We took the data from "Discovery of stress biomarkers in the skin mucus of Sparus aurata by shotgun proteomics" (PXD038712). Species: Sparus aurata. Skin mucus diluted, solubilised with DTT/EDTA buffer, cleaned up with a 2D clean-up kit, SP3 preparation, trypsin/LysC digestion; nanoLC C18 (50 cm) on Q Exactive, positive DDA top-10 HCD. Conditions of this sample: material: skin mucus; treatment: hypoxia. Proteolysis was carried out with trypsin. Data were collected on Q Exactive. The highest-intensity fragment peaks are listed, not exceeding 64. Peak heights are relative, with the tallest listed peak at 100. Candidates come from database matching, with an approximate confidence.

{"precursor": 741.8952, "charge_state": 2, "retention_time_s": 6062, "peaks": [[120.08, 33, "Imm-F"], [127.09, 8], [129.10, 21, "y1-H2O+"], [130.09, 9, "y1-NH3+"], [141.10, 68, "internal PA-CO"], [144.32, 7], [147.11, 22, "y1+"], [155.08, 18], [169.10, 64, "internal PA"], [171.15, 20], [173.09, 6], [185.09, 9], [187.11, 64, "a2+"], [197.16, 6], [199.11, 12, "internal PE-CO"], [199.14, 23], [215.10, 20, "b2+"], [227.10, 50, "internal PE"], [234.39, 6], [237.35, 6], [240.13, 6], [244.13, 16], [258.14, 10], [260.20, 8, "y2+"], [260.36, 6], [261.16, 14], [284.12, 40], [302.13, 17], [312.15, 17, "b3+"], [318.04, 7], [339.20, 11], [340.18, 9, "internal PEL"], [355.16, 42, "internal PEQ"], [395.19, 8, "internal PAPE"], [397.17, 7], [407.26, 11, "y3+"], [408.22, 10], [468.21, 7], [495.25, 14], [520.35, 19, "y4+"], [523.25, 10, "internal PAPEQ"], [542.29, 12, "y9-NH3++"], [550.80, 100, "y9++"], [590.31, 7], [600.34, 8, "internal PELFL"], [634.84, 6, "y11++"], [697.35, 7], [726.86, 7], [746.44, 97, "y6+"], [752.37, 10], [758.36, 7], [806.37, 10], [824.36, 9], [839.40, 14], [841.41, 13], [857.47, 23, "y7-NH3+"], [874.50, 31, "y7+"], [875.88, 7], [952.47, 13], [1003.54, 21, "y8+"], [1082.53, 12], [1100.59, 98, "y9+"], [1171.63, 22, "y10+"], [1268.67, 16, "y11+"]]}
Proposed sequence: DVPAPEQPELFLK - confident
Elemental formula: C69H107N15O21 | Intensity explained: 70% | Backbone bonds with an ion: 10 of 12 | Order not fixed by the main ion series: D1-V2, P8-E9